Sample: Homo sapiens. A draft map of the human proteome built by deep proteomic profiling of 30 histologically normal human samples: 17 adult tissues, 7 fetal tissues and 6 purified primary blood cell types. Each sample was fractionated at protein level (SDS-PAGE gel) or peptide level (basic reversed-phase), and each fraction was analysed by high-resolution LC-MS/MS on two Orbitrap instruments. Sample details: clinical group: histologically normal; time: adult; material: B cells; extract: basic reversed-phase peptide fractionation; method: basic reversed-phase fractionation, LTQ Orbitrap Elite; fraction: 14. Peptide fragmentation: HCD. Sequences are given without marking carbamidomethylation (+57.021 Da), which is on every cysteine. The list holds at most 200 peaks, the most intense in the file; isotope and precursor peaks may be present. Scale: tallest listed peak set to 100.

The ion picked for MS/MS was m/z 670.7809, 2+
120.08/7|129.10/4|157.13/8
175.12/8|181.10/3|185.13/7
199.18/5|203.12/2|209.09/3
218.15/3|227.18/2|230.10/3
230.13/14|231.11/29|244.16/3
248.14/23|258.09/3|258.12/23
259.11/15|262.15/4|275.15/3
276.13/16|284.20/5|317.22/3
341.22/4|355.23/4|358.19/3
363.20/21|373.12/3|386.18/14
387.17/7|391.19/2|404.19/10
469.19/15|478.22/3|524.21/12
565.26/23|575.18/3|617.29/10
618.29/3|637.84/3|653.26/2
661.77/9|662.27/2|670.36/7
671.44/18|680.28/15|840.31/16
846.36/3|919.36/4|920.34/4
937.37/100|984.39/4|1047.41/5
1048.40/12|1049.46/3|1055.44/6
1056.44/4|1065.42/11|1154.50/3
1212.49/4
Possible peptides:
1. QFQPCDSDTSR (confidence 0.99)
Chemical formula: C53H81N17O22S; Theoretical neutral mass: 1339.5463 Da; Error: +0.7 ppm; Order taken from the database: none
Labelled peaks:
- y8, 937.37
- y5, 565.26
- b2-H2O, 258.12
- a2, 248.14
- y3, 363.20
- b2, 276.13
- y7, 840.31
- y8++, 469.19
- y6, 680.28
- b2-NH3, 259.11
- b3-H2O, 386.18
- y9-NH3, 1048.40
- y9-H2O++, 524.21
- y9, 1065.42
- b3, 404.19
- p-H2O++, 661.77
- y1, 175.12
- b3-NH3, 387.17
- imm F, 120.08
- y9-H2O, 1047.41
- y2, 262.15
- y8-H2O, 919.36
- y10, 1212.49
- y8-NH3, 920.34
- y4, 478.22
- int(PC), 258.09
- int(PCDSD), 575.18
- int(PC-CO), 230.10
- int(PCD), 373.12
- p-H2O++ isotope, 662.27